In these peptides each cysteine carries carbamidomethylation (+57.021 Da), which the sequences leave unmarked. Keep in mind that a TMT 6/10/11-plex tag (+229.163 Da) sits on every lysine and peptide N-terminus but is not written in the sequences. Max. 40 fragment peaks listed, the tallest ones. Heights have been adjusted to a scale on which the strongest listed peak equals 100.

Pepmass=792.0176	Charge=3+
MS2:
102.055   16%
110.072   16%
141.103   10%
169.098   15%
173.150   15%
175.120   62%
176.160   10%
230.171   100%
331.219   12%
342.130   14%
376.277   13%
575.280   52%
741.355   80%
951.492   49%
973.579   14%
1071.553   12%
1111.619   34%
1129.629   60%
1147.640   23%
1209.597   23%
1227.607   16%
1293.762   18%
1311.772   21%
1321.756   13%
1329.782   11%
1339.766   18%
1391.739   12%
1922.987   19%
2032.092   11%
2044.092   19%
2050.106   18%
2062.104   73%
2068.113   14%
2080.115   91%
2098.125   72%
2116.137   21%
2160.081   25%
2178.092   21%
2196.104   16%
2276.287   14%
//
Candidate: TS[Phospho]SKESS[Phospho]PIPS[Phospho]PTSDR - 35%; TSS[Phospho]KESS[Phospho]PIPS[Phospho]PTSDR - 25%; TS[Phospho]SKES[Phospho]SPIPS[Phospho]PTSDR - 5%
These differ only in where the modification sits.
Neutral mass: 2373.031 Da
Peak assignments (first sequence): [(175.120, "y1+"), (575.280, "y5+"), (331.219, "b1+"), (1071.553, "b5+"), (741.355, "y7-H3PO4+"), (951.492, "y9-H3PO4+"), (973.579, "b5-H3PO4+"), (1227.607, "b7-H3PO4+"), (102.055, "E immonium"), (230.171, "whole tag")]

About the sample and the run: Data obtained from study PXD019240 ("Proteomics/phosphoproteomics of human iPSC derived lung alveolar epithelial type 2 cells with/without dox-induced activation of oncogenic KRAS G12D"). Species sampled: Homo sapiens. Experimental condition: strain: iPSC line with NKX2-1 GFP and SFTPC tdTomato reporters; material: iPSC-derived alveolar epithelial type 2 cells; genotype: doxycycline-inducible KRAS G12D in AAVS1; extract: phosphopeptide enrichment; tmt mix: doxycycline vs vehicle. Digested with trypsin. MS instrument: Q Exactive HF-X. Multiply charged fragments may be listed at their singly charged m/z, since the data were charge-deconvoluted.